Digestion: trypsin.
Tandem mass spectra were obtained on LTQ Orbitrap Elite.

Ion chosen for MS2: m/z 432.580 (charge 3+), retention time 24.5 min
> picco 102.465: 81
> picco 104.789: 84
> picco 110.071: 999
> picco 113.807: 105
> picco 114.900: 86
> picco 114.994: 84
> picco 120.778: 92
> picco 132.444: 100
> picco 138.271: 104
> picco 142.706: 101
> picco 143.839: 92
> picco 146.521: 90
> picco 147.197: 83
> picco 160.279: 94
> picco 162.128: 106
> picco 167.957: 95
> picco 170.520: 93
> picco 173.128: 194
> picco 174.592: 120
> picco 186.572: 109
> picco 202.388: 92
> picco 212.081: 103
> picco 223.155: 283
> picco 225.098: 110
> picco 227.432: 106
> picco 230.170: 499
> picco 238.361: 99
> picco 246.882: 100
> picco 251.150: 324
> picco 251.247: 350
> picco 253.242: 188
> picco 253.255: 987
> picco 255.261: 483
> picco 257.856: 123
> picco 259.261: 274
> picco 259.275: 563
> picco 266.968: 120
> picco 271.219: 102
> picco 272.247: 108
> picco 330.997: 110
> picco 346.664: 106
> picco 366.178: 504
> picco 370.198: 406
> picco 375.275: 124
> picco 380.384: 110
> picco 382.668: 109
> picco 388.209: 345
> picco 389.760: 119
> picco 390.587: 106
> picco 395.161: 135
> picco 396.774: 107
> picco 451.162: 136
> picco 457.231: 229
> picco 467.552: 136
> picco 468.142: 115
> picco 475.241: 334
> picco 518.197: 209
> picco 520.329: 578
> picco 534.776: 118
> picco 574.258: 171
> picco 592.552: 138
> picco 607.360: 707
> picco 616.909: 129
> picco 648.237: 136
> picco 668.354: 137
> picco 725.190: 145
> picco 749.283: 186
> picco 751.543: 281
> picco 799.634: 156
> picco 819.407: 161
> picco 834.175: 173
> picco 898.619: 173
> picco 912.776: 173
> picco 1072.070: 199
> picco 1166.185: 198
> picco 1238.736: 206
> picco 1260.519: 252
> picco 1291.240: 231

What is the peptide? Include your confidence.
HIHSLTSSGK[TMT6plex]
Confidence: 0.98

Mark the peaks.
- 520.33: y3
- 607.36: y4
- 251.15: b2
- 388.21: b3
- 475.24: b4
- 370.20: b3-H2O
- 457.23: b4-H2O
- 223.16: a2
- 110.07: immonium H
- 230.17: intact tag

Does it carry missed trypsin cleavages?
None present.